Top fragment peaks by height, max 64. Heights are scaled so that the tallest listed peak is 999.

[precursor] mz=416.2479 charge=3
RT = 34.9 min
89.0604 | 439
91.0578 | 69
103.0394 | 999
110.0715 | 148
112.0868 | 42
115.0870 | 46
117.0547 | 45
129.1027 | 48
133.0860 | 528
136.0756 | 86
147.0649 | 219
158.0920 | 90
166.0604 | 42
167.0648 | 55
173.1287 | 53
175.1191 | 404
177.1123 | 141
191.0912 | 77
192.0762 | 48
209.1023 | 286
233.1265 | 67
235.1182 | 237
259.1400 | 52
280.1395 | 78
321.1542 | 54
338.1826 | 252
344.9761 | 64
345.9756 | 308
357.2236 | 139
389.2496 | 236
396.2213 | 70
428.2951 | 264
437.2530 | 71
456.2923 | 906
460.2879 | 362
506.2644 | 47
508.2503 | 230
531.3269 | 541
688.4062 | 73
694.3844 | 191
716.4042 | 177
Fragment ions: y1 +R = 175.1191, y3 +LT = 389.2496, y4 +A = 460.2879, y5 +A = 531.3269, y6 +Y = 694.3844, y7^2 +P = 396.2213, b3 +RLS = 357.2236, b4 +V = 456.2923, b6 +PY = 716.4042, y1-NH3 = 158.0920, y2-NH3 = 259.1400, y8-NH3^2 = 437.2530, a4 = 428.2951, imm R-NH3 = 112.0868, imm Y = 136.0756
Candidates:
  RLSVPYAALTR (prob. 0.99)
Mods: none | Explained intensity: 44% | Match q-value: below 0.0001 | Neutral mass: 1245.722 Da | Order taken from the database: R1-S3, L9-T10

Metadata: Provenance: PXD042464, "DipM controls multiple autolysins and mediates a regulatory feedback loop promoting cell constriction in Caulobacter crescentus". Species: Caulobacter vibrioides. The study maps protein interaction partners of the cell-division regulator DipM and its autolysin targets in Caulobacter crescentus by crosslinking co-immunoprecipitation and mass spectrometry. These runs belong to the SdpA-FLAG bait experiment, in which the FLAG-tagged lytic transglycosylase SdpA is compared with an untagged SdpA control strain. Formaldehyde-crosslinked cells grown in M2G with xylose were lysed (French press, Triton X-100), anti-FLAG magnetic bead pull-down, on-bead trypsin digestion, C18 cleanup, LC-MS/MS on Q Exactive Plus. Conditions of this sample: strain: NA1000 derivative; material: cells; extract: anti-FLAG co-immunoprecipitation after formaldehyde crosslinking. The digesting enzyme was trypsin. Instrument used: Q Exactive Plus. Fragmentation used: HCD.